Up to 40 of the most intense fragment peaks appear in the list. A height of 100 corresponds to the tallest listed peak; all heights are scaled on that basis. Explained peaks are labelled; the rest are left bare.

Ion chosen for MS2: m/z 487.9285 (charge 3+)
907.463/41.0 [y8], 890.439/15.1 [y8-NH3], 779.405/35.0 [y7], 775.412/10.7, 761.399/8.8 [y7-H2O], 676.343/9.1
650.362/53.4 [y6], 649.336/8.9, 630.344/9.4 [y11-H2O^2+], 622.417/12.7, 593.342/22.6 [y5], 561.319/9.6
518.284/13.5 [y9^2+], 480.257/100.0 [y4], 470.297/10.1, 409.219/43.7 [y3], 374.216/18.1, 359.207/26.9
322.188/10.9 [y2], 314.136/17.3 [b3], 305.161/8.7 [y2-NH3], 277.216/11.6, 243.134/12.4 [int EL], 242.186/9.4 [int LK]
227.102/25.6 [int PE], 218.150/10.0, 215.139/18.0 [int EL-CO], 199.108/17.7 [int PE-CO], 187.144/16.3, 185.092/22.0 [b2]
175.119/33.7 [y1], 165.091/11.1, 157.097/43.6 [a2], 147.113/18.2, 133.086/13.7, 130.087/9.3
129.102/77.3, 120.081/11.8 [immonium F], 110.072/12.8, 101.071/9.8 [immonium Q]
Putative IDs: {"SPELKQEGLASFR": "very high, 99%"}
Modifications: none
Intensity explained: 67%
Bonds covered: 11 of 12
Protein: Uncharacterized protein (HCBAA847_2178, A0AAI8MPK1)
Precursor neutral mass: 1460.764 Da
Stretches of unproven order: S1-P2

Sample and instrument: Sample source (organism): Helicobacter cinaedi CCUG 18818 = ATCC BAA-847. The sample: strain: ATCC BAA-847. Proteins were subjected to digestion with trypsin. The peptides were measured on Q Exactive HF.